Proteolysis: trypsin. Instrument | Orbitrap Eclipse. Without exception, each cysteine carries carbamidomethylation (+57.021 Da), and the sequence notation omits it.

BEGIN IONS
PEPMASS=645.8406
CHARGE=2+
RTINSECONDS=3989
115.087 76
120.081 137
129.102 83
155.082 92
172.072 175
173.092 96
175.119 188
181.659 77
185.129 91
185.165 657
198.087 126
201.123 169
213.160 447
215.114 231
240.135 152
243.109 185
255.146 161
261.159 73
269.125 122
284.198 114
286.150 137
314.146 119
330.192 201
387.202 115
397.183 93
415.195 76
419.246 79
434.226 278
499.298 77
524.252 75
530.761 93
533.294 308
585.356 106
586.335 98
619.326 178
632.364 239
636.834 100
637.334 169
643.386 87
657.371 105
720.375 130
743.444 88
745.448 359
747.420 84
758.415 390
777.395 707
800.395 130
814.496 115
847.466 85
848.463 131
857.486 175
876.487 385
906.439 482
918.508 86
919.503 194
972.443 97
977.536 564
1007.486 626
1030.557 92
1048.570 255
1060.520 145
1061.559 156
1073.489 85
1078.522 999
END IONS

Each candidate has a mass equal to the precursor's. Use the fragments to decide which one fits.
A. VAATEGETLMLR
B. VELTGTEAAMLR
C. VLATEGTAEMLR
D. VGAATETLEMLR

VLATEGTAEMLR (C). Matched b and y ions: 2 for A, 2 for B, 10 for C and 2 for D.

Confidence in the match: very strong, 99%
Fragment assignments: {"y10": 1078.522, "y7": 777.395, "a2": 185.165, "y9": 1007.486, "y8": 906.439, "b2": 213.160, "y1": 175.119, "y5": 619.326, "parent-NH3^2": 637.334, "y10-H2O": 1060.520, "y6": 720.375, "b3": 284.198, "parent-H2O^2": 636.834, "int AT": 173.092, "y10-H2O^2": 530.761, "int AT-H2O": 155.082, "int LA": 185.129, "y3": 419.246}